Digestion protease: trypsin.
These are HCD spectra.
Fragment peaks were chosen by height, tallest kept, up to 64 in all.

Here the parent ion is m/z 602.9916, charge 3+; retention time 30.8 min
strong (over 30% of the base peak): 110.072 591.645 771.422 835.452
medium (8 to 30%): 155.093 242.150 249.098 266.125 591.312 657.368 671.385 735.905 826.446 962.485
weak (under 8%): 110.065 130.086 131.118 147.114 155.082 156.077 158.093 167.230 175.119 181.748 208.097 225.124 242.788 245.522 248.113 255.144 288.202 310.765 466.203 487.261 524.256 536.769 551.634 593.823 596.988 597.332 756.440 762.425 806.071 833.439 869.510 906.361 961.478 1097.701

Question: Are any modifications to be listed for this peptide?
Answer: No modifications to list.

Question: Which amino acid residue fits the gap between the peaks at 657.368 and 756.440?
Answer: Spacing 99.072 -> valine (V), residue mass 99.068.

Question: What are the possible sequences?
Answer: HQAETSQRLVGISQPR (confident, 99%)

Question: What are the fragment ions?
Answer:
110.07	Imm-H
158.09	y_1-NH3
175.12	y_1
248.11	b_2-H2O
249.10	b_2-NH3
255.14	y_2-NH3
266.13	b_2
466.20	b_4
487.26	y_4
596.99	prec-H2O 3+
657.37	y_6
671.39	y_12 2+
735.91	y_13 2+
756.44	y_7
762.43	y_14-H2O 2+
771.42	y_14 2+
826.45	y_15-H2O 2+
835.45	y_15 2+

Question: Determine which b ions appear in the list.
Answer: b2 and b4.

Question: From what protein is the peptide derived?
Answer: Tastin (TROAP, Q12815), residues 74 to 89.

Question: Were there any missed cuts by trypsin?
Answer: 1 (after R8).